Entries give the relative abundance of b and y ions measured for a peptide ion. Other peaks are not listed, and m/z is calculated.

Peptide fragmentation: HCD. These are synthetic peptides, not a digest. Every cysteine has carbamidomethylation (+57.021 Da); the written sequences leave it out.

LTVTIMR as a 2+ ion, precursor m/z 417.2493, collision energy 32
175.119  2300 (y1)
215.139  2100 (b2)
306.159  700 (y2)
419.243  1700 (y3)
520.291  7402 (y4)
619.360  10000 (y5)
720.407  5400 (y6)

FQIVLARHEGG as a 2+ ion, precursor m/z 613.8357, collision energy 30
133.061  100 (y2)
262.103  300 (y3)
276.134  7202 (b2)
370.196  500 (y7(2+))
389.218  3601 (b3)
399.162  1000 (y4)
419.730  1700 (y8(2+))
476.272  2500 (y9(2+))
483.288  700 (b8(2+))
488.287  1600 (b4)
547.809  2200 (b9(2+))
555.263  1500 (y5)
576.320  700 (b10(2+))
601.371  400 (b5)
626.300  5200 (y6)
739.385  8501 (y7)
828.509  900 (b7)
838.453  10000 (y8)
951.537  2100 (y9)
965.568  700 (b8)

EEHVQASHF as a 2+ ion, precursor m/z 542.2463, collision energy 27
166.086  700 (y1)
259.092  400 (b2)
303.145  2700 (y2)
390.177  1300 (y3)
391.177  200 (b7(2+))
396.151  4399 (b3)
413.204  10000 (y7(2+))
459.707  3999 (b8(2+))
461.214  1700 (y4)
477.725  1899 (y8(2+))
495.220  1899 (b4)
589.273  3999 (y5)
623.278  1200 (b5)
688.341  4399 (y6)
694.315  800 (b6)
781.348  2100 (b7)
825.400  1500 (y7)

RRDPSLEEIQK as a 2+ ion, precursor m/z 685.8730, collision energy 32
147.113  1538 (y1)
275.171  1538 (y2)
313.210  1538 (b2)
388.255  1538 (y3)
427.728  769 (b7(2+))
428.236  6924 (b3)
492.249  7690 (b8(2+))
517.298  1538 (y4)
548.791  3076 (b9(2+))
612.820  6152 (b10(2+))
854.448  1538 (b7)
943.509  10000 (y8)
983.490  769 (b8)
1096.575  769 (b9)

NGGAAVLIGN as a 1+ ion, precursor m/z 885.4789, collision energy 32
133.061  822 (y1)
172.072  1096 (b2)
190.082  1644 (y2)
229.093  3562 (b3)
300.130  7124 (b4)
303.166  1096 (y3)
371.167  10000 (b5)
416.250  685 (y4)
470.236  6987 (b6)
583.320  2329 (b7)
696.404  274 (b8)